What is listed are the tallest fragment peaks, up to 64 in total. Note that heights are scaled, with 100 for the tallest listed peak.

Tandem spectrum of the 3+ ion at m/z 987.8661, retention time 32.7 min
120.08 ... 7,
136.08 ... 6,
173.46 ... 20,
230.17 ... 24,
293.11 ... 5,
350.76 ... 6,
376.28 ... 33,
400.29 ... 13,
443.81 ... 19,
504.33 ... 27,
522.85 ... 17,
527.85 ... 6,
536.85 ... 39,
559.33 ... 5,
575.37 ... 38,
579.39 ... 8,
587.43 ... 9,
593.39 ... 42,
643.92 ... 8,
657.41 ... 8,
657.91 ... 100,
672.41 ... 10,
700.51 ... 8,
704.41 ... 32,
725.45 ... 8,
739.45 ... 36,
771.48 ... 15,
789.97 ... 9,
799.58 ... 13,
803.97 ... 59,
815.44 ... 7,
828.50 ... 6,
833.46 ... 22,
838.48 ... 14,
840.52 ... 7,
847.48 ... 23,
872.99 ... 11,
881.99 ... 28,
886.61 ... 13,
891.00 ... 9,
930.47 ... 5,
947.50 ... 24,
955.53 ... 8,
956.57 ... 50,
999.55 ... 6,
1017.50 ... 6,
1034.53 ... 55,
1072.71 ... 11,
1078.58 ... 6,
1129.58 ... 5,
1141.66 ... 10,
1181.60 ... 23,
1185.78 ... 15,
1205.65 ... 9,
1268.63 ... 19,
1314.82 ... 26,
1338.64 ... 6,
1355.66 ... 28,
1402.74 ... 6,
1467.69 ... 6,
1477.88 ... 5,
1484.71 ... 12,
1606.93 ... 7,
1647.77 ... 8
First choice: [TMT6plex]-K[TMT6plex]IVSWLEYESSFSNEEAQK[TMT6plex]
Match confidence: 0.99
Molecular formula: C126[13C]12H212N27[15N]3O41
Monoisotopic mass: 2960.5740 Da
Error: +0.8 ppm
Intensity explained: 80%
Bonds covered: 18 of 18
From protein: Peptidyl-prolyl cis-trans isomerase FKBP4 (FKBP4, Q02790)
Measured neutral mass: 2960.576 Da
Annotated peaks:
376.28 y1
504.33 y2
575.37 y3
704.41 y4
833.46 y5
947.50 y6
1034.53 y7
1181.60 y8
1268.63 y9
1355.66 y10
1484.71 y11
1647.77 y12
587.43 b1
700.51 b2
350.76 b2²⁺
799.58 b3
400.29 b3²⁺
886.61 b4
443.81 b4²⁺
536.85 b5²⁺
1185.78 b6
593.39 b6²⁺
1314.82 b7
657.91 b7²⁺
1477.88 b8
739.45 b8²⁺
1606.93 b9
803.97 b9²⁺
847.48 b10²⁺
891.00 b11²⁺
1129.58 b15²⁺
815.44 y5-H2O
930.47 y6-NH3
1017.50 y7-NH3
1338.64 y10-NH3
1467.69 y11-NH3
527.85 b5-H2O²⁺
838.48 b10-H2O²⁺
881.99 b11-H2O²⁺
955.53 b12-H2O²⁺
293.11 internal EY
120.08 imm F
136.08 imm Y
230.17 cleaved tag

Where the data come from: Organism of origin: Homo sapiens. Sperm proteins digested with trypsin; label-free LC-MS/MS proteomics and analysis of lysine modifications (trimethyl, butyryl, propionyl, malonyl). Sample conditions: material: sperm from semen; clinical group: normal. The proteins were cleaved with trypsin. Fragmentation: HCD; instrument: Orbitrap Fusion.